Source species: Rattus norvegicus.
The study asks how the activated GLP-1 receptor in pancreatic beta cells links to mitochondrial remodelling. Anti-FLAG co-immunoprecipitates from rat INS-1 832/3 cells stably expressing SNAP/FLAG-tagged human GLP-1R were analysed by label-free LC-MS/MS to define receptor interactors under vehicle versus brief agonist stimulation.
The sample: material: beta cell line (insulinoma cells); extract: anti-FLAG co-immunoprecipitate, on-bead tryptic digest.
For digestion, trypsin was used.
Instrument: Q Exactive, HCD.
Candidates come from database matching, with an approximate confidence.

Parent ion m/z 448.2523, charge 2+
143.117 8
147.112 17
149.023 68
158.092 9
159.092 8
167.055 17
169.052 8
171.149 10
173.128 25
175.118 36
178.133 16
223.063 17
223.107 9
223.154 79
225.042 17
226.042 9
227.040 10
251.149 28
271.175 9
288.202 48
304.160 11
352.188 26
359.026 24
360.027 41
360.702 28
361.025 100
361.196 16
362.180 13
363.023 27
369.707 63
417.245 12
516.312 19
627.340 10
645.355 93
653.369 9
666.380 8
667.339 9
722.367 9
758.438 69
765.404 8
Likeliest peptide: HIEVELR
Confidence: likely
Not ruled out: HLEDLIR, unlikely
Neutral mass: 894.490 Da
Peaks accounted for, taking the likeliest candidate: 158.092 is y1-NH3 | 175.118 is y1 | 223.154 is a2 | 251.149 is b2 | 271.175 is y2-NH3 | 288.202 is y2 | 352.188 is b6-H2O++ | 361.196 is b6++ | 362.180 is b3-H2O | 417.245 is y3 | 516.312 is y4 | 627.340 is y5-H2O | 645.355 is y5 | 758.438 is y6